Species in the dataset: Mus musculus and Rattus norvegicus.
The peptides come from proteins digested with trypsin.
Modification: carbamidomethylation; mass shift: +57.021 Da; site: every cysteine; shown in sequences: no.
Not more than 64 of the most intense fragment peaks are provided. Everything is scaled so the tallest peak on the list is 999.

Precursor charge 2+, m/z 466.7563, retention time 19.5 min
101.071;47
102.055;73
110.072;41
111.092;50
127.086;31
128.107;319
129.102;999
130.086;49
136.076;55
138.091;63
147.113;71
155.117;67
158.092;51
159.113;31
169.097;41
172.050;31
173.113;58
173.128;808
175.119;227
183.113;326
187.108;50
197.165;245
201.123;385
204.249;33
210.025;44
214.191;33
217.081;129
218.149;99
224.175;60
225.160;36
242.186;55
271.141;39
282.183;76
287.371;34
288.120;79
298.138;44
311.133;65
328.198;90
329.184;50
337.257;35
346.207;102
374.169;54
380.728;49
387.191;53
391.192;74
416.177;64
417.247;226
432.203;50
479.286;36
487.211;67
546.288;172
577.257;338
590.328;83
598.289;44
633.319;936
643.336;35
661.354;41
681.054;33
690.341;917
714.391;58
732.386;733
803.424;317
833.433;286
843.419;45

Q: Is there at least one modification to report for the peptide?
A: Modifications to report: none.

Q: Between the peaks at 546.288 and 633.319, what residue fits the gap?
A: The spacing comes out at 87.031. That corresponds to serine (S), residue mass 87.032.

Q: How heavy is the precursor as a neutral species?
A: The value is 931.498 Da, the product of (m/z − 1.00728) and 2.

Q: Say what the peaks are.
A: y1+ 147.113; y2+ 218.149; y3+ 346.207; y4+ 417.247; y5+ 546.288; y6+ 633.319; y7+ 732.386; y8+ 833.433; b2+ 201.123; y1-H2O+ 129.102; y1-NH3+ 130.086; y3-H2O+ 328.198; y3-NH3+ 329.184; b2-H2O+ 183.113; b3-H2O+ 282.183; a2+ 173.128; internal-VS-CO 159.113; internal-VS-H2O 169.097; internal-VS 187.108; internal-SE 217.081; internal-AQA 271.141; internal-SEA 288.120; internal-SEAQ 416.177; Q immonium 101.071; E immonium 102.055

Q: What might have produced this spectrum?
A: VTVSEAQAK, probability 0.99